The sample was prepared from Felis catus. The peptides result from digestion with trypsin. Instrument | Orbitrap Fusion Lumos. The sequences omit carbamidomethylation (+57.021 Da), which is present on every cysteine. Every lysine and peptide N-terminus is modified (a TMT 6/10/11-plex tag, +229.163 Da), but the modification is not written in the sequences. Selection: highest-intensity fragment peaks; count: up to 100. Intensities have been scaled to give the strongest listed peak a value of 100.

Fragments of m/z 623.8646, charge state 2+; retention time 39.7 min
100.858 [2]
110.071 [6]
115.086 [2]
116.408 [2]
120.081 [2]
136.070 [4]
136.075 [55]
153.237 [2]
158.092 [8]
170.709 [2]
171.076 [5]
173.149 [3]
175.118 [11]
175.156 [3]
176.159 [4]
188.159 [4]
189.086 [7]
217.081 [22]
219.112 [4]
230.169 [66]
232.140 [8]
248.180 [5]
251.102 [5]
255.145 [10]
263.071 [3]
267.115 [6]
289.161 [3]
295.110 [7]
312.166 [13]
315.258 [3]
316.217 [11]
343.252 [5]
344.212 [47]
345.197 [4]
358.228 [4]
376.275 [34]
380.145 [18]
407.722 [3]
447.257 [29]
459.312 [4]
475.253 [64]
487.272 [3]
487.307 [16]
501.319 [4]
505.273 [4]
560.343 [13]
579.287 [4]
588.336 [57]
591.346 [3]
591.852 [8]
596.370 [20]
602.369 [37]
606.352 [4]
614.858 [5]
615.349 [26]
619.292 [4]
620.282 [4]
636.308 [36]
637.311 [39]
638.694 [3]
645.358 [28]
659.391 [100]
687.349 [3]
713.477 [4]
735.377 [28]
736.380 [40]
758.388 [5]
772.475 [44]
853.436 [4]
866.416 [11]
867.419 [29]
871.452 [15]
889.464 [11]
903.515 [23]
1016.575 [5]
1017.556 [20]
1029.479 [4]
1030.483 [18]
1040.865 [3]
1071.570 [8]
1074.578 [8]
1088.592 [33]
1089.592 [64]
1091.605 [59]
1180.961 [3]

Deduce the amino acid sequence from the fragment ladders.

The precursor ion (m/z 623.8646, charge 2+) has a neutral mass of 1245.715 Da.

y-ion ladder, read starting at the C-terminus, from H2O plus a proton (19.018):
y1 376.275: +357.257 = K(+229.16)
y3 602.369: +226.094 = a gap that could be E + P
y4 659.391: +57.022 = G
y5 772.475: +113.084 = L/I
y6 903.515: +131.040 = M
Interval from the last y ion to the full peptide (MH+): 343.21 = N with the terminal +229.16

b ions: N-terminus first, starting mass one proton (1.007):
b1 344.212: +343.205 = N with the terminal +229.16
b2 475.253: +131.041 = M
b3 588.336: +113.083 = L/I
b4 645.358: +57.022 = G
b6 871.452: +226.094 = a gap that could be E + P
Whole peptide (MH+, less water) minus the last b ion: 357.26 = K(+229.16)

These singly charged ions give only part of the sequence: NMLG<226.094>K. Read L as L or I.

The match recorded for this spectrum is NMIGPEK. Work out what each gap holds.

PE accounts for the 226.094 gap (calc. 226.095).
Peptide mass: 1245.716 Da (calculated).

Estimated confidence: 0.90
Marked peaks:
376.275,y1
602.369,y3
659.391,y4
772.475,y5
903.515,y6
344.212,b1
475.253,b2
588.336,b3
645.358,b4
871.452,b6
487.307,y2-H2O
853.436,b6-H2O
316.217,a1
447.257,a2
560.343,a3
614.858,p-H2O++
615.349,p-NH3++
230.169,tag ion